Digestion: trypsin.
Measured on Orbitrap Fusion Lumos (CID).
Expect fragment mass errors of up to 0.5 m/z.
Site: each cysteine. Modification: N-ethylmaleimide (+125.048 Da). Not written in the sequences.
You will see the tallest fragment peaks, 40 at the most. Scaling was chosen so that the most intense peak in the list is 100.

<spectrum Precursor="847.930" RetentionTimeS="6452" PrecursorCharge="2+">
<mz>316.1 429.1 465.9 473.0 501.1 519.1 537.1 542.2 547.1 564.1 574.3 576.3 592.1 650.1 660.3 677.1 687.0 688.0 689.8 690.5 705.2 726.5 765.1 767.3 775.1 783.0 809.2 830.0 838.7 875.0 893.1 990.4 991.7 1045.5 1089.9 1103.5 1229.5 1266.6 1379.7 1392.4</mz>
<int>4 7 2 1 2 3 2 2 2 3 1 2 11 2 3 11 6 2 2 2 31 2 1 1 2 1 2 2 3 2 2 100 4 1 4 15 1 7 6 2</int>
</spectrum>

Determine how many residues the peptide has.
The peptide is 14 residues long.

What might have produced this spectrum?
#1 WELYIPQDLAYGAR (99%)

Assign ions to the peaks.
990.4 = y9, 705.2 = b5, 1103.5 = y10, 677.1 = a5, 592.1 = b4, 429.1 = b3, 1266.6 = y11, 1379.7 = y12, 316.1 = b2, 838.7 = prec-H2O 2+, 564.1 = a4, 519.1 = y5-H2O, 1229.5 = b10

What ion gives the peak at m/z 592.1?
At m/z 592.1 the ion is b4, which denotes the first 4 residues (WELY), charge 1+.

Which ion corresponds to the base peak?
Assignment for m/z 990.4: y9, i.e. the last 9 residues (PQDLAYGAR), charge 1+.

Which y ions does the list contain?
y9, y10, y11 and y12.

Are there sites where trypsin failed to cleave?
Zero.